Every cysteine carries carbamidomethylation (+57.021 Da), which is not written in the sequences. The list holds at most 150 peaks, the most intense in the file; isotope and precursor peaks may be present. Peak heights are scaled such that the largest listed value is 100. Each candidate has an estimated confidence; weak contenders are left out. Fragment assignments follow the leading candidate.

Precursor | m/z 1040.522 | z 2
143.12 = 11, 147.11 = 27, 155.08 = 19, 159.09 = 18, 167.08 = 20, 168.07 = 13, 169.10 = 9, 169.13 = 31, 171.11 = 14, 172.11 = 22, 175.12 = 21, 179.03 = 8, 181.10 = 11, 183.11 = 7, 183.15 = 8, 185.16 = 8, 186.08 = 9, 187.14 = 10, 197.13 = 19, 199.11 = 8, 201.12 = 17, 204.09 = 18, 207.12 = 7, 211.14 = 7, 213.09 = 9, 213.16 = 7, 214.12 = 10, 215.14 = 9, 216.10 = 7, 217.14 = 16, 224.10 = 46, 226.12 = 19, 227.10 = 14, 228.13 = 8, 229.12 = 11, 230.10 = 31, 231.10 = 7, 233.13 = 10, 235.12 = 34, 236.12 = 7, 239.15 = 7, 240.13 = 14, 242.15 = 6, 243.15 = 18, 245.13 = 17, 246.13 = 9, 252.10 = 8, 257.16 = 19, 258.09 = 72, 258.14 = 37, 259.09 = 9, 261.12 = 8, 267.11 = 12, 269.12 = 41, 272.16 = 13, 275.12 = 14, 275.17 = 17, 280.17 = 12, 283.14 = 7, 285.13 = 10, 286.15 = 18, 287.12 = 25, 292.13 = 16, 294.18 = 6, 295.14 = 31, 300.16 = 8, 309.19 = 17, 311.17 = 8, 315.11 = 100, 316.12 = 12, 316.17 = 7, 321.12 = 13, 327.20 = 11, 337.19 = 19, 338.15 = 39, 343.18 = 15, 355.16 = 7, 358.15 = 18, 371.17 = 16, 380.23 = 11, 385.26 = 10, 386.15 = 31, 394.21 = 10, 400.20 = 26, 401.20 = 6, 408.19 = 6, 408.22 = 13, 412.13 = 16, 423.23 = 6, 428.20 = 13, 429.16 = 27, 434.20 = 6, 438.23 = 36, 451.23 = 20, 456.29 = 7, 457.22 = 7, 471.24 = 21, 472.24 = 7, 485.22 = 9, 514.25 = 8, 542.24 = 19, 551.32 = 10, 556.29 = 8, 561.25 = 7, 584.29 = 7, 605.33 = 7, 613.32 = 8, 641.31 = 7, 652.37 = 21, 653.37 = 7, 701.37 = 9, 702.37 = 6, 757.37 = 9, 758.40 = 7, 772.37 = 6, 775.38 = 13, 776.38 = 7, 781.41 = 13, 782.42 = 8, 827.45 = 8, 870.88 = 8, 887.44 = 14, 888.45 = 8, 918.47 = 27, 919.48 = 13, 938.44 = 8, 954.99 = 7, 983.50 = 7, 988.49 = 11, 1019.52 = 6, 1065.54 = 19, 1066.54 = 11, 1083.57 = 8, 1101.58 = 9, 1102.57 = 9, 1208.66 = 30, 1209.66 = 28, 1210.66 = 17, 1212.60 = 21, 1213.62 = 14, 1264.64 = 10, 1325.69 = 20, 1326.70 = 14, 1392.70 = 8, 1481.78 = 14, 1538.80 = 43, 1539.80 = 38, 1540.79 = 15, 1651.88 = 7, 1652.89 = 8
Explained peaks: 147.11 = y1 +K; 275.17 = y2 +Q; 438.23 = y3 +Y; 551.32 = y4 +L; 652.37 = y5 +T; 781.41 = y6 +E; 918.47 = y7 +H; 1065.54 = y8 +F; 1212.60 = y9 +F; 1325.69 = y10 +I; 1481.78 = y12 +GV; 1538.80 = y13 +G; 1651.88 = y14 +I; 954.99 = y16²⁺ +PC; 983.50 = y17²⁺ +G; 269.12 = b3 +(+43.01)-AGP; 429.16 = b4 +C; 542.24 = b5 +I; 257.16 = y2-H2O; 258.14 = y2-NH3; 641.31 = b12-H2O²⁺; 514.25 = a5; 214.12 = int. GGV; 228.13 = int. IGG; 315.11 = int. GPC; 327.20 = int. IGGV; 371.17 = int. PCI; 428.20 = int. GPCI; 485.22 = int. PCIGG; 561.25 = int. FFHE; 584.29 = int. PCIGGV; 316.12 = int. GPC isotope; 653.37 = y5 isotope; 782.42 = y6 isotope; 919.48 = y7 isotope; 1066.54 = y8 isotope; 1213.62 = y9 isotope; 1326.70 = y10 isotope; 1539.80 = y13 isotope; 1540.79 = y13 2nd isotope; 1652.89 = y14 isotope
Best match: (+43.01)-AGPCIGGVIFFHETLYQK
Probability: 90%
Alternative assignments: none close
Modified residues: carbamylation on the N-terminus
Measured neutral mass: 2079.029 Da

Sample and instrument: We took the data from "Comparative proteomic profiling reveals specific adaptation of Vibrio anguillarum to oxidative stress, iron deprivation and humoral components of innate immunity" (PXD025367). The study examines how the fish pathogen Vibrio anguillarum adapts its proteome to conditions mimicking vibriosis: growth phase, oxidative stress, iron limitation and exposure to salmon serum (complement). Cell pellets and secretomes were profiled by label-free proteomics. Recorded for this sample: organism: Vibrio anguillarum. The proteins underwent trypsin digestion. Data were collected with HCD fragmentation on Q Exactive.